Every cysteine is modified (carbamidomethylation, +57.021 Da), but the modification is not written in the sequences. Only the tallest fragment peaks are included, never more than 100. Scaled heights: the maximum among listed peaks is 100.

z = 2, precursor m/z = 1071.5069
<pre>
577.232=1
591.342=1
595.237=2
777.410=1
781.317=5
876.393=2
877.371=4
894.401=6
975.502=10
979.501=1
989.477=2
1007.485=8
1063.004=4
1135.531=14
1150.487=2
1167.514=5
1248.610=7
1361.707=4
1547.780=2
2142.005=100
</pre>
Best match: TDTYNWLLCPTGETLTEK, probability 90%
Modified residues: only the fixed ones
Chemical formula: C94H144N22O33S
Theoretical neutral mass: 2140.9987 Da
Precursor error: +0.3 ppm
Observed mass: 2140.999 Da
Order not fixed by the main ion series: T1-N5, P10-E13, T14-K18
Ion assignments: b5-H2O = 577.232 | y5 = 591.342 | b5 = 595.237 | b6 = 781.317 | b7-H2O = 876.393 | b7-NH3 = 877.371 | b7 = 894.401 | y9 = 975.502 | b8-H2O = 989.477 | b8 = 1007.485 | precursor-NH3^2 = 1063.004 | y10 = 1135.531 | b9-NH3 = 1150.487 | b9 = 1167.514 | y11 = 1248.610 | y12 = 1361.707 | y13 = 1547.780 | precursor = 2142.005

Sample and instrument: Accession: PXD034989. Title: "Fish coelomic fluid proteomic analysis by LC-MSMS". Recorded for this sample: organism: Oncorhynchus mykiss. Proteins were cut into peptides with trypsin. Instrument: timsTOF Pro.